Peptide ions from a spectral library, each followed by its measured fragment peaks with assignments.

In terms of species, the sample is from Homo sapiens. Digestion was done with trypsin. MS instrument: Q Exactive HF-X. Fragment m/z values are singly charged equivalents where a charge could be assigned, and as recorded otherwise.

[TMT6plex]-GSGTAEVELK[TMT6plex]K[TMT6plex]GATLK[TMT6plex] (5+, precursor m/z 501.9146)
102.0552 <129> (imm. E), 132.0812 <39>,
159.0922 <389>, 173.1290 <40>,
175.1195 <157>, 201.0875 <40>,
201.1240 <60>, 230.1710 <435> (tag ion),
243.6481 <58>, 304.1623 <71>,
374.2247 <53> (b2), 376.2769 <145> (y1),
386.2612 <75>, 403.2511 <37> (a3),
488.2477 <64>, 489.3614 <63> (y2),
504.2990 <109> (a4), 514.2837 <218> (b4-H2O),
529.3314 <33>, 532.2944 <248> (b4),
557.3265 <60>, 575.3365 <50> (a5),
585.3207 <45> (b5-H2O), 590.4093 <54> (y3),
601.3325 <60>, 603.3315 <170> (b5),
688.3646 <236>, 704.3777 <36> (a6),
718.4679 <54> (y5), 732.3748 <152> (b6),
801.4486 <35>, 860.5267 <702>,
959.5950 <176>, 1057.7205 <40> (y6-H2O),
1075.7269 <61> (y6), 1258.7878 <42>,
1291.7251 <119>, 1347.7706 <57>,
1385.9117 <310>, 1390.9513 <64>,
1413.9072 <999>, 1432.9858 <108> (y7),
1441.8494 <35>, 1470.9286 <43>,
1499.9753 <34>, 1504.8954 <166>,
1518.9915 <164>, 1546.0701 <212> (y8),
1556.0167 <54>, 1571.9921 <327>,
1599.9858 <232>, 1619.0634 <149>,
1657.1019 <72> (y9-H2O), 1675.1132 <420> (y9),
1685.0782 <44>, 1713.0734 <48>,
1730.0935 <70>, 1747.1061 <80>,
1774.1821 <396> (y10), 1782.0908 <37>,
1800.1025 <34>, 1885.2155 <140> (y11-H2O),
1903.2257 <200> (y11), 1974.2631 <79> (y12)
Est. probability: 0.99